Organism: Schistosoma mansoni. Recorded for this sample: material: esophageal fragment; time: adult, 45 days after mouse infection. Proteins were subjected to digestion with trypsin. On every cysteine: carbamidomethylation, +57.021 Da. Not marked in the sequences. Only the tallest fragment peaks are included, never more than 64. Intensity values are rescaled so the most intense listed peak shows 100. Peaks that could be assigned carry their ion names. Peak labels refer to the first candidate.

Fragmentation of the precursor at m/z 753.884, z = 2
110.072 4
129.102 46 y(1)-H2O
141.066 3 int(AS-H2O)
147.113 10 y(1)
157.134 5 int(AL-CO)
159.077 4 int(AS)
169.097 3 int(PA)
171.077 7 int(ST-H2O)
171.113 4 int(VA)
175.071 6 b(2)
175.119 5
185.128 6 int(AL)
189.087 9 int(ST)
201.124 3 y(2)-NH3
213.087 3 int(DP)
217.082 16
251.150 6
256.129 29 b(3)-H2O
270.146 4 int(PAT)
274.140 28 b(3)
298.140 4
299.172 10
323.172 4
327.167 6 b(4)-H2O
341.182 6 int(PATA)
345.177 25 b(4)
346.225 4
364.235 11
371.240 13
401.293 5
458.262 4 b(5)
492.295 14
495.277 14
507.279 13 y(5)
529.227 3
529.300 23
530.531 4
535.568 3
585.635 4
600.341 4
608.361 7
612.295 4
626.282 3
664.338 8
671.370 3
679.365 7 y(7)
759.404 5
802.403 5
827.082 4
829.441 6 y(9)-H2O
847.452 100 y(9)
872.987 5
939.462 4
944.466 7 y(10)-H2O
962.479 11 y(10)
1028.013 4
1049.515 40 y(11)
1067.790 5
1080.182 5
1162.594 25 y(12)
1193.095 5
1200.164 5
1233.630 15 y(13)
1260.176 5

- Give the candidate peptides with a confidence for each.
  SSVALSDPATASTTAK (confident)